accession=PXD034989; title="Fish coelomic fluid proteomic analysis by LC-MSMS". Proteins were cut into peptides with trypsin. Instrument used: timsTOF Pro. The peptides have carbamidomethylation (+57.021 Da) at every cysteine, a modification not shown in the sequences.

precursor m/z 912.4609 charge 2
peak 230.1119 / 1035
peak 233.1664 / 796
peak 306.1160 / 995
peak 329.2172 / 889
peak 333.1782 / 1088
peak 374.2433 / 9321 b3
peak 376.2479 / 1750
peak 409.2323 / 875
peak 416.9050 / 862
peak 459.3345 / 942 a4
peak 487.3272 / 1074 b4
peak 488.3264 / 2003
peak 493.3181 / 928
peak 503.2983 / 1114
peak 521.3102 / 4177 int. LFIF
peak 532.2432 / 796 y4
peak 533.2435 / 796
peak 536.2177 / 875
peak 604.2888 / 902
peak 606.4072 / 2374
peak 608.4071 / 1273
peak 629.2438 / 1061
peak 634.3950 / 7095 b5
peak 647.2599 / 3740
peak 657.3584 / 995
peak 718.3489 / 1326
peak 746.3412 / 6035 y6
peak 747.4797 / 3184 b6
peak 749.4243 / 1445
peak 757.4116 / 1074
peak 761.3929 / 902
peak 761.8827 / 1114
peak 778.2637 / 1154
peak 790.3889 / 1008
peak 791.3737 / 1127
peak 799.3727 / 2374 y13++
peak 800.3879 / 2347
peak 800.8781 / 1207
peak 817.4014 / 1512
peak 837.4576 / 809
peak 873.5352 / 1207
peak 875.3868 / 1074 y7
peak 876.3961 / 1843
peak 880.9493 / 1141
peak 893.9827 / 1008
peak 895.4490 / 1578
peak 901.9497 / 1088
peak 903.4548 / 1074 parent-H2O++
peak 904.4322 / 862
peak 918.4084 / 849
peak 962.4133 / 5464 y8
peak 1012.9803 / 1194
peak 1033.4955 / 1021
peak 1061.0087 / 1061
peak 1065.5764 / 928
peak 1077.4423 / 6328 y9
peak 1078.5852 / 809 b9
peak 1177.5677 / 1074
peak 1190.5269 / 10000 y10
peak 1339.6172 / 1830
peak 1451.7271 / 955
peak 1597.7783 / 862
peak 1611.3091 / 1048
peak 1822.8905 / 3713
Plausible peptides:
#1 ILFIFIDSEVDDNQR | 99%
Theoretical neutral mass: 1822.9101 Da
Backbone bonds with an ion: 9 of 14
Order not shown by the fragments: V10-D11, D12-R15